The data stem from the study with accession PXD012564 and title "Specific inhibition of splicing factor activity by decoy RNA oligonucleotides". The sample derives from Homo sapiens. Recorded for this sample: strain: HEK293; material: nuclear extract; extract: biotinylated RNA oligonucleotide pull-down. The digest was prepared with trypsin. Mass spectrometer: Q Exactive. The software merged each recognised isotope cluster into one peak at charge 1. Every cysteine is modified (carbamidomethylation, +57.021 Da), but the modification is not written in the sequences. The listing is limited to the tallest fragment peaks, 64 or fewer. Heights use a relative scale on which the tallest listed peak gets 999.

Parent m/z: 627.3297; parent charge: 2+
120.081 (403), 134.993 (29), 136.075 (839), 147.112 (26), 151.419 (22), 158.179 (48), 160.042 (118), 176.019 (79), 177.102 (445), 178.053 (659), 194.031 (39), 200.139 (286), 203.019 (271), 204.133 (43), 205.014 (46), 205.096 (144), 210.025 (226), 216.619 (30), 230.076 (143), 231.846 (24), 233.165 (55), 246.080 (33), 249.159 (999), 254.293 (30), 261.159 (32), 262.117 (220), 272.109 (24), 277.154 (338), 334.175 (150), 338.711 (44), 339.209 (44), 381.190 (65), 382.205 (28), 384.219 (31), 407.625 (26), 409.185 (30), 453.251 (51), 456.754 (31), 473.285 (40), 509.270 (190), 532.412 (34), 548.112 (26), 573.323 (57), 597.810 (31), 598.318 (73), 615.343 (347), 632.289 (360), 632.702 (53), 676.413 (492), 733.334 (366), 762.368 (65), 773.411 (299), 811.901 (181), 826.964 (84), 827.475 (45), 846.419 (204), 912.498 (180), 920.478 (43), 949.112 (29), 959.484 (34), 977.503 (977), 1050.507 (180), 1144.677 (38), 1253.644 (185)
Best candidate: YLGFGTPSNLGK (0.99)
Modifications: none | Formula: C58H88N14O17 | Mass error: -0.3 ppm | Explained intensity: 52% | Bonds covered: 6 of 11 | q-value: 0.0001 | Protein: ATP-dependent clpX-like chaperone, mitochondrial (CLPX, O76031) | Residues: 438-449 | Precursor neutral mass: 1252.645 Da | Residues the ladder does not order: Y1-L2, G5-T6, P7-L10
Explained peaks: 147.11: y1 +K | 204.13: y2 +G | 615.34: y6 | 773.41: y8 +GT | 920.48: y9 +F | 977.50: y10 +G | 277.15: b2 +YL | 334.18: b3 +G | 598.32: y6-NH3 | 959.48: y10-H2O | 249.16: a2 | 1253.64: precursor | 177.10: internal-GF-CO | 205.10: internal-GF | 262.12: internal-GFG | 120.08: imm. F | 136.08: imm. Y